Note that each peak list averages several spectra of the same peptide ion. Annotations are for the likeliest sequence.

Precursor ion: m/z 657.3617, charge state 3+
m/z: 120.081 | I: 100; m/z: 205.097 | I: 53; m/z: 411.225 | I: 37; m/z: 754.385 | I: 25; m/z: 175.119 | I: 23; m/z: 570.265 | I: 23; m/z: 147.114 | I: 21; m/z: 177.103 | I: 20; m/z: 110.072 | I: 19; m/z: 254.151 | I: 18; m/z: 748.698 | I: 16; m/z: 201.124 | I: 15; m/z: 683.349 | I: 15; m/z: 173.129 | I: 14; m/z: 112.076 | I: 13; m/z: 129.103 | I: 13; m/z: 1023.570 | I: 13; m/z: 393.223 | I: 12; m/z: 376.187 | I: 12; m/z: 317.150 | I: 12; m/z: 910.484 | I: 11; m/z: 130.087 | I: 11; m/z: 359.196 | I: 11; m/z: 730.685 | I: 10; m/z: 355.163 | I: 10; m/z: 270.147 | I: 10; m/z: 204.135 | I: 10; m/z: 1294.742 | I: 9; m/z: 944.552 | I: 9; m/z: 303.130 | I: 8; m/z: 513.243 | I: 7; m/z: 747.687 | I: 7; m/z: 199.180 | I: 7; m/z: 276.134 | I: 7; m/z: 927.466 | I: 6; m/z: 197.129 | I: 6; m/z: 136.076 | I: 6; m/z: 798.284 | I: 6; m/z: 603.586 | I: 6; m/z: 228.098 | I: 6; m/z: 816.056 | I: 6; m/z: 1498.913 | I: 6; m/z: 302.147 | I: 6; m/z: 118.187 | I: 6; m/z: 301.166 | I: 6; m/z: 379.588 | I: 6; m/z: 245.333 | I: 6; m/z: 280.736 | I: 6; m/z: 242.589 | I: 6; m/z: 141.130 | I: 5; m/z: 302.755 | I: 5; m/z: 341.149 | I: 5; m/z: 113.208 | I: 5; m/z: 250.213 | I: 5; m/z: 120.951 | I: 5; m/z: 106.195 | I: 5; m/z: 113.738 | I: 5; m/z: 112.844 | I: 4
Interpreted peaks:
  147.114 y1 +K
  204.135 y2 +G
  376.187 y4 +GD
  513.243 y5 +H
  570.265 y6 +G
  683.349 y7 +L
  754.385 y8 +A
  910.484 y9 +K(fo)
  1023.570 y10 +L
  1294.742 y13 +ASL
  205.097 b2 +FG
  276.134 b3 +A
  129.103 y1-H2O
  130.087 y1-NH3
  177.103 a2
  173.129 int(SL-CO)
  201.124 int(SL)
  303.130 int(GASS)
  359.196 int(ASSL)
  110.072 imm(H)
  120.081 imm(F)
Leading candidate: FGASSLLASLLK(fo)ALGHGDGK
Confidence: almost certain
Modifications: formylation on K12; Taxon: Escherichia coli

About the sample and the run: Sample source (organism): Escherichia coli. These are HCD spectra.